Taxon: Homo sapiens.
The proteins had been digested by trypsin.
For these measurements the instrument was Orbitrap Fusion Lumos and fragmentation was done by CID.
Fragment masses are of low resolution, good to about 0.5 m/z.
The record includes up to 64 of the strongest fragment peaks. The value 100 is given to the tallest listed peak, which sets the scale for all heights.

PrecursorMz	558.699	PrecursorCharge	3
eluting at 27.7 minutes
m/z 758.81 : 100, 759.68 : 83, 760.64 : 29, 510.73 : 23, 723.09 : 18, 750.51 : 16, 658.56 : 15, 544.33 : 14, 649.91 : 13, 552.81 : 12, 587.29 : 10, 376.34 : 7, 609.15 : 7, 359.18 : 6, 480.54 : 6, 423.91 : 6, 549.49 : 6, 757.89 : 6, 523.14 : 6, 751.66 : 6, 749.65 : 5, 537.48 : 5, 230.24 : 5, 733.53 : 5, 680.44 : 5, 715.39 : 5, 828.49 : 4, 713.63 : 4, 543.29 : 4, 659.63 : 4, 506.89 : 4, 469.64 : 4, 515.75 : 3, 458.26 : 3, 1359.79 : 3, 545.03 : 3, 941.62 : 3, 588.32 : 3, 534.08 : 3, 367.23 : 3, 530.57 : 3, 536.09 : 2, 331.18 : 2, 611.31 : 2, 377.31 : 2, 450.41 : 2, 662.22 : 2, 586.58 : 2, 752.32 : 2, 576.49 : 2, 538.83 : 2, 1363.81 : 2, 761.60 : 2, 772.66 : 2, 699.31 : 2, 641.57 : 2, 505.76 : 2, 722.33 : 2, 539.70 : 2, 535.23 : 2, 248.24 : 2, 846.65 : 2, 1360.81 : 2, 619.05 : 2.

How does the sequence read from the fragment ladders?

The precursor at m/z 558.699, charge 3+, has a neutral mass of 1673.075 Da.

Take water plus a proton (19.018) as the start and read the y series from the C-terminus:
y1 376.34: +357.32 = K(+229.16)
y2 733.53: +357.19 = K(+229.16)
y3 846.65: +113.12 = L/I
From the final y ion to the full peptide (MH+): 827.43 = a gap that this step does not resolve

The b-ion series, read from the N-terminus, with a start of 1.007 (one proton):
b1 359.18: +358.17 = E with the terminal +229.16
b2 458.26: +99.08 = V
b3 587.29: +129.03 = E
b4 715.39: +128.10 = Q
b5 828.49: +113.10 = L/I
b6 941.62: +113.13 = L/I
Beyond the last b ion, up to the whole peptide (MH+, less water): 714.45 = maybe K(+229.16) + K(+229.16)

Calculated mass 1673.070 Da; matched peptide (tmt)-EVEQLIK(tmt)K(tmt). Note that the steps do not separate L from I.

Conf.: near certain, 99%
Peak annotations: 658.56 -> y7(2+), 544.33 -> y5(2+), 649.91 -> b7(2+), 552.81 -> precursor-H2O(3+), 587.29 -> b3, 376.34 -> y1, 609.15 -> y6(2+), 359.18 -> b1, 480.54 -> y4(2+), 423.91 -> y3(2+), 733.53 -> y2, 715.39 -> b4, 828.49 -> b5, 458.26 -> b2, 941.62 -> b6, 588.32 -> b3+i, 367.23 -> y2(2+), 331.18 -> a1, 377.31 -> y1+i, 846.65 -> y3